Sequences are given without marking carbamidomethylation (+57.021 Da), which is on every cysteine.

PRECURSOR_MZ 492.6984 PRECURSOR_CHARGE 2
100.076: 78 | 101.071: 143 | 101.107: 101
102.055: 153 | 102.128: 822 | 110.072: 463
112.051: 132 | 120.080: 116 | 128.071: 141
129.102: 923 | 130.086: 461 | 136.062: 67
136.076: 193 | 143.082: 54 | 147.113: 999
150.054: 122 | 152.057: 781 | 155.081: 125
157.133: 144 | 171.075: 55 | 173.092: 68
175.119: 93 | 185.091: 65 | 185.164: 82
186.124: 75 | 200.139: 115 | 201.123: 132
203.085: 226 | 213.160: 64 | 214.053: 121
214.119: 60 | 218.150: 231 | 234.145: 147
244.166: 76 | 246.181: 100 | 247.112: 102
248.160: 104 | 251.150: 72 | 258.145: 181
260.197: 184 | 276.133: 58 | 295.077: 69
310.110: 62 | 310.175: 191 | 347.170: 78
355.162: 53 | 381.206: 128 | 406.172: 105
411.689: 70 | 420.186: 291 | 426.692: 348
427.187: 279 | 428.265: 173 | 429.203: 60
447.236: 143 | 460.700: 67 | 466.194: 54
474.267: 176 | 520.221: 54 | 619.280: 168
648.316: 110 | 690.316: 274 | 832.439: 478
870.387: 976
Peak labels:
mz,ion
147.113,y1
310.175,y2
447.236,y3
619.280,y5
690.316,y6
295.077,b2
129.102,y1-H2O
130.086,y1-NH3
460.700,precursor-CH4SO 2+
101.107,immonium K
110.072,immonium H
136.076,immonium Y
Suggested sequence: M[+15.9949]M[+15.9949]AGDHYK (0.99)
Theoretical neutral mass: 983.3841 Da; Error: -1.9 ppm; Share of listed intensity explained: 32%; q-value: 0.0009; Precursor neutral mass: 983.382 Da; Stretches of unproven order: G4-D5

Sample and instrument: The sample was prepared from Danio rerio. Experimental condition: material: larval heads. Proteins were digested with trypsin. Tandem mass spectra were obtained on Q Exactive. Multiply charged fragments may be listed at their singly charged m/z, since the data were charge-deconvoluted.